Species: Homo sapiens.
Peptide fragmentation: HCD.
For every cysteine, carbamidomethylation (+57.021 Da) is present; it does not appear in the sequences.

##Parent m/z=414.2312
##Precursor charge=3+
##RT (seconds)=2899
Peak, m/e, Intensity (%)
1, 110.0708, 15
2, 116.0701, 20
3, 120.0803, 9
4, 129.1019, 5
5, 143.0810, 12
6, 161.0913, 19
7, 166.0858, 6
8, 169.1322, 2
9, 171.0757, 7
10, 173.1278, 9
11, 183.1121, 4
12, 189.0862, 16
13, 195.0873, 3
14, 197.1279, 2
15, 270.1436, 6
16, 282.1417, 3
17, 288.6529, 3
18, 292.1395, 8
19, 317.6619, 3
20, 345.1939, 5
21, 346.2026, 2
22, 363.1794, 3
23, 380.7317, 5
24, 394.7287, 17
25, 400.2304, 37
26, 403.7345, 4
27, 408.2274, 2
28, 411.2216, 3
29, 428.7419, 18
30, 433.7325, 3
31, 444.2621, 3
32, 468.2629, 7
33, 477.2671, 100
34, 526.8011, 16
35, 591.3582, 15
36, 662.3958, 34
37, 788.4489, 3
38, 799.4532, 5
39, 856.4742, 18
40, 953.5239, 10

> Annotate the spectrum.
  110.07 immonium H
  120.08 immonium F
  161.09 a2
  166.09 y1
  169.13 int(VP-28)
  171.08 b2-18
  189.09 b2
  195.09 int(GH)
  197.13 int(VP)
  270.14 b3-18
  292.14 int(PGH)
  400.23 y7(2+)
  408.23 precursor-18(3+)
  428.74 y8(2+)
  477.27 y9(2+)
  526.80 y10(2+)
  591.36 y5
  662.40 y6
  799.45 y7
  856.47 y8
  953.52 y9

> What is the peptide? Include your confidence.
STVPGHAGRLVF
Chance of being right: 99%
Next best: n/a

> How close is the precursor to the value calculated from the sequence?
The computed m/z is 414.2314; the error is therefore -0.5 ppm.

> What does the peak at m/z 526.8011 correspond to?
m/z 526.8011 is identified as y10(2+), representing the last 10 residues (VPGHAGRLVF), charge 2+.